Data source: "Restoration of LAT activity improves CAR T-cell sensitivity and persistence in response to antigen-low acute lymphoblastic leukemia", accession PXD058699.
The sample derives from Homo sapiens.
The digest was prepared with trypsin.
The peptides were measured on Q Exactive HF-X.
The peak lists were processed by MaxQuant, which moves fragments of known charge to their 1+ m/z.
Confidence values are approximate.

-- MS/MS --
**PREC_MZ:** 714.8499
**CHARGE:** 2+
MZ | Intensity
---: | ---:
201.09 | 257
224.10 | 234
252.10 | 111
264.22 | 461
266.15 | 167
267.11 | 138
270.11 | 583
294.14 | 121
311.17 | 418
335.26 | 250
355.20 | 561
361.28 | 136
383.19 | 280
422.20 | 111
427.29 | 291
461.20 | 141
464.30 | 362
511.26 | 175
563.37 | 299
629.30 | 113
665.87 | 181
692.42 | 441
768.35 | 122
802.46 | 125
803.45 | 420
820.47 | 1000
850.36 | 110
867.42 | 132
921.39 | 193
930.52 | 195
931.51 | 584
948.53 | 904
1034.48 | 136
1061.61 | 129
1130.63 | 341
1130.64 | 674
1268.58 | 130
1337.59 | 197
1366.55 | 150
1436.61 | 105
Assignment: AES[+79.9663]LQQEVEALK[+4.0251]
Reliability: 99%
PTMs: phosphorylation on S3 and a SILAC label on K12; Molecular formula: C57H94[2H]4N15O25P; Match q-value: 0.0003; Source protein: Dynactin subunit 1 (DCTN1, Q14203); Location: 318-329; Taxon: Homo sapiens
Ions assigned:
820.47 → y7
948.53 → y8
1130.64 → y10-H3PO4
931.51 → y8-NH3
270.11 → b3-H3PO4
264.22 → y2
692.42 → y6
803.45 → y7-NH3
464.30 → y4
563.37 → y5
383.19 → b4-H3PO4
201.09 → b2
335.26 → y3
930.52 → y8-H2O
665.87 → prec-H3PO4++
511.26 → b5-H3PO4
867.42 → b8-H3PO4
1061.61 → y9
802.46 → y7-H2O
768.35 → b7-H3PO4